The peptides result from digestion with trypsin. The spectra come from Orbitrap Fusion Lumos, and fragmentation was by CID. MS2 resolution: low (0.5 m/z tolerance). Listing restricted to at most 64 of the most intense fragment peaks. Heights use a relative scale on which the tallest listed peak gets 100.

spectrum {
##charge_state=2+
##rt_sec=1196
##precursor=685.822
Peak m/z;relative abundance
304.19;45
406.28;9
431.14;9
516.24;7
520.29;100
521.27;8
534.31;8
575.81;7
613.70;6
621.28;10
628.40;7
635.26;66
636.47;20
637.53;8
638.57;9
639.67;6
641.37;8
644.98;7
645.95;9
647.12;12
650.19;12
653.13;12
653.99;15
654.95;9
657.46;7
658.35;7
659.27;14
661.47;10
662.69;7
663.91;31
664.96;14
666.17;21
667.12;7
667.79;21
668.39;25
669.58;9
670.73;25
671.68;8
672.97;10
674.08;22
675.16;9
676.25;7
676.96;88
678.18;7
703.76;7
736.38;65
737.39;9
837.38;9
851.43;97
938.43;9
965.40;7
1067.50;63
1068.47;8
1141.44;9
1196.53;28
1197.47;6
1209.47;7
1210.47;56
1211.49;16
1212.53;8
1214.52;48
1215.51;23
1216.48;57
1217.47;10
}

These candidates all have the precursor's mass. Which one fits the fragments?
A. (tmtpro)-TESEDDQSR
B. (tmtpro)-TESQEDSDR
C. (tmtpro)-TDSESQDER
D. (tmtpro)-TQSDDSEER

Final answer: D, (tmtpro)-TQSDDSEER. Matched b and y ions stand at 3 for A, 4 for B, 7 for C and 13 for D.

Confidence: high
Matched peaks: y2 at 304.19; y4 at 520.29; y5 at 635.26; y7 at 837.38; y8 at 965.40; b1 at 406.28; b2 at 534.31; b3 at 621.28; b4 at 736.38; b5 at 851.43; b6 at 938.43; b7 at 1067.50; b8 at 1196.53; b2-H2O at 516.24; prec-H2O 2+ at 676.96; y4 M+1 at 521.27; b4 M+1 at 737.39; b7 M+1 at 1068.47; b8 M+1 at 1197.47